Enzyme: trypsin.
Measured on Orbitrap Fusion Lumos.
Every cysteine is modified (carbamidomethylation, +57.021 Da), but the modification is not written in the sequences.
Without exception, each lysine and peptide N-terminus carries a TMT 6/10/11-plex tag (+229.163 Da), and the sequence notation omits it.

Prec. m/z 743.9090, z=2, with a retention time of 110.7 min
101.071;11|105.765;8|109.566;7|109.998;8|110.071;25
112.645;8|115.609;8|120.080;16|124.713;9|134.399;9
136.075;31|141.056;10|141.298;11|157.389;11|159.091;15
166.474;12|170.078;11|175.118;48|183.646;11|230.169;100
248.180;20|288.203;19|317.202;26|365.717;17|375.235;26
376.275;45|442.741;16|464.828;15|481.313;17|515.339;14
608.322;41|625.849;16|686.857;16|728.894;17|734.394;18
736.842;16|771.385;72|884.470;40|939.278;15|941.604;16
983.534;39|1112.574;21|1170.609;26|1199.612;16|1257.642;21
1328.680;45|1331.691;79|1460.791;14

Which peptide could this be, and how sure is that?
SYQYLVESIR
Match probability: 99%

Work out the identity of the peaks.
101.071 = imm Q | 136.075 = imm Y | 175.118 = y1 | 230.169 = whole tag | 288.203 = y2 | 317.202 = b1 | 375.235 = y3 | 608.322 = b3 | 771.385 = b4 | 884.470 = b5 | 983.534 = b6 | 1112.574 = b7 | 1170.609 = y9 | 1199.612 = b8

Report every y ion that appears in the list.
y1, y2, y3 and y9.